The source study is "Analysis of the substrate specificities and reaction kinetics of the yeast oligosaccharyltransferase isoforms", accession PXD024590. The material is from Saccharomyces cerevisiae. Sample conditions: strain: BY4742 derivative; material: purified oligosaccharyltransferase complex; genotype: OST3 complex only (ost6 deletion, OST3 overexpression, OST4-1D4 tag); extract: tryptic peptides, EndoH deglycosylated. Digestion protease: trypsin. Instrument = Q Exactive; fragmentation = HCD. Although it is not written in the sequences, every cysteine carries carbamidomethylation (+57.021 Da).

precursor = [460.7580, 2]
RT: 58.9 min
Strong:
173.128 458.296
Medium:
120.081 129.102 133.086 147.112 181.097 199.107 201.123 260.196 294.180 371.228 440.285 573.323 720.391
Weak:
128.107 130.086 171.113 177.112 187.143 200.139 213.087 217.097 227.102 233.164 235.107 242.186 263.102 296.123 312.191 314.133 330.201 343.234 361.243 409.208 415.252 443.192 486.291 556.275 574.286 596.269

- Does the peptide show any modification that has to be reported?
  No, there is none to report.

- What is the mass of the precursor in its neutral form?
  The m/z less the proton mass (1.00728), all multiplied by 2, is 919.501 Da.

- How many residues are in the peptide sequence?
  Its length is 8 residues.

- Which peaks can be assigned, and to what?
  147.112  y1
260.196  y2
361.243  y3
458.296  y4
573.323  y5
720.391  y6
201.123  b2
129.102  y1-18
130.086  y1-17
242.186  y2-18
343.234  y3-18
440.285  y4-18
173.128  a2
171.113  PT-28 internal
181.097  PT-18 internal
199.107  PT internal
213.087  DP internal
235.107  FD-28 internal
263.102  FD internal
294.180  PTL-18 internal
296.123  DPT-18 internal
312.191  PTL internal
314.133  DPT internal
120.081  imm(F)

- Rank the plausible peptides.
  SLFDPTLK
How sure: 99%